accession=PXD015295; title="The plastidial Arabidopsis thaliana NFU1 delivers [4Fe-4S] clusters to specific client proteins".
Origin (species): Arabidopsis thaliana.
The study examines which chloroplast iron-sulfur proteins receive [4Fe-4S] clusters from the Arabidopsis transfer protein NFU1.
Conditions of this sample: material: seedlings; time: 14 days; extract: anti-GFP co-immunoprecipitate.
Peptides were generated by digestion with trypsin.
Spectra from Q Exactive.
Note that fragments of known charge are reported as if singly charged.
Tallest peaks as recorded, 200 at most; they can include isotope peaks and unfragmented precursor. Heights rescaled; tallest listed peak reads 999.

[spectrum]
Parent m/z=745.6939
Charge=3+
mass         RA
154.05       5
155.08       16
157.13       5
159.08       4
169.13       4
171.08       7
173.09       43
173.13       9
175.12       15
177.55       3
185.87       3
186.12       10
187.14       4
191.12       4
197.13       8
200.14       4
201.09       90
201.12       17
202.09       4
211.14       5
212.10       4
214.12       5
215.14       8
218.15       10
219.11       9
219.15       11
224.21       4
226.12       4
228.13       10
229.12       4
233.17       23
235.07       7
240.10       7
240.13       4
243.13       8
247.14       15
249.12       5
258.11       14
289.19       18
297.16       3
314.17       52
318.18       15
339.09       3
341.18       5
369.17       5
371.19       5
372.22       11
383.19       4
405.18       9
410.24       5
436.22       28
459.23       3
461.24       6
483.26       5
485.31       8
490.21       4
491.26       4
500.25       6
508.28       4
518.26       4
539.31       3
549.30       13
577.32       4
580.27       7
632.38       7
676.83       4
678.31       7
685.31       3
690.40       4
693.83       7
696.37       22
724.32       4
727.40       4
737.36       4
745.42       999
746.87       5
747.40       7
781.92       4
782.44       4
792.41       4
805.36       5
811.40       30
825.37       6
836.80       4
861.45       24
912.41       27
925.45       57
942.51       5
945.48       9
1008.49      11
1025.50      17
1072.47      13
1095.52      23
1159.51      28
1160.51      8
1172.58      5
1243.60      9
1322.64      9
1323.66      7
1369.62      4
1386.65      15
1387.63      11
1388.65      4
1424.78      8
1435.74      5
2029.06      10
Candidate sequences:
1. AELFTSSIGGLSM[Oxidation]NDFIM[Oxidation]AAK, probability 99%
Mods: oxidation on M13 and oxidation on M18
Molecular formula: C97H155N23O33S2
Theoretical neutral mass: 2234.0599 Da
Precursor mass error: -0.0 ppm
Explained intensity: 30%
Observed mass: 2234.060 Da
Ions assigned: 201.09 = b2+, 925.45 = y8+, 314.17 = b3+, 173.09 = a2+, 811.40 = y7+, 1159.51 = y10+, 436.22 = y4+, 861.45 = y8-CH4SO+, 1095.52 = y10-CH4SO+, 696.37 = y6+, 289.19 = y3+, 201.12 = y2-NH3+, 1386.65 = y13+, 549.30 = y5+, 1072.47 = y9+, 372.22 = y4-CH4SO+, 1008.49 = y9-CH4SO+, 218.15 = y2+, 228.13 = internal IGG, 1322.64 = y13-CH4SO+, 945.48 = b10-H2O+, 243.13 = internal EL, 485.31 = y5-CH4SO+, 215.14 = internal EL-CO, 747.40 = y7-CH4SO+, 632.38 = y6-CH4SO+, 580.27 = y10++, 693.83 = y13++, 235.07 = internal SM[Oxidation], 461.24 = b4+, 249.12 = internal FT, 200.14 = y2-H2O+, 1369.62 = y13-NH3+, 202.09 = b2+ 13C, 685.31 = y13-NH3++